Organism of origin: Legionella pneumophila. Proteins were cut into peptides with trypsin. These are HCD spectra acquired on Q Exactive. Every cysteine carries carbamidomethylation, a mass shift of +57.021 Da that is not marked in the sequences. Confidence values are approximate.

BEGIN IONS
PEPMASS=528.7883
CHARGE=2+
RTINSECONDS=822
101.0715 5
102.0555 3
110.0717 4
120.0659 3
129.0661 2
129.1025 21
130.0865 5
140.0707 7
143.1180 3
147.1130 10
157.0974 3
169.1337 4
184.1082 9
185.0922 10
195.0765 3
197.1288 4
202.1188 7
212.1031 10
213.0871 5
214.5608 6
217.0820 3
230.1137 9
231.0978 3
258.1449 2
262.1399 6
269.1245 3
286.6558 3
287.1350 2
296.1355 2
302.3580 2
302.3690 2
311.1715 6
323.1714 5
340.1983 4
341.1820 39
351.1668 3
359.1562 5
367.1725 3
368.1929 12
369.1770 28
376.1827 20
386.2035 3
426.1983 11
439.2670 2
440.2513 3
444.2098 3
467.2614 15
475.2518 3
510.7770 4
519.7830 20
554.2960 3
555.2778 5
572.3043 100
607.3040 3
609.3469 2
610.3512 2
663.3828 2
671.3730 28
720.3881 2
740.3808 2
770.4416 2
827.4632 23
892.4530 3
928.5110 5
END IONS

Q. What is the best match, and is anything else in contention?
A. QTGVVPVNDK (confidence 99%)

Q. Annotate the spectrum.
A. 101.07 [a1], 129.10 [y1-H2O], 130.09 [y1-NH3], 147.11 [y1], 157.10 [GV internal], 169.13 [VP-CO internal], 197.13 [VP internal], 202.12 [a2], 212.10 [b2-H2O], 213.09 [b2-NH3], 230.11 [b2], 258.14 [TGV internal], 262.14 [y2], 269.12 [b3-H2O], 286.66 [y5++], 287.14 [b3], 311.17 [PVN internal], 359.16 [y3-NH3], 368.19 [b4-H2O], 369.18 [b4-NH3], 376.18 [y3], 386.20 [b4], 426.20 [PVND internal], 467.26 [b5-H2O], 475.25 [y4], 519.78 [parent-H2O++], 554.30 [y5-H2O], 555.28 [y5-NH3], 572.30 [y5], 663.38 [b7-H2O], 671.37 [y6], 770.44 [y7], 827.46 [y8], 892.45 [b9-H2O], 928.51 [y9]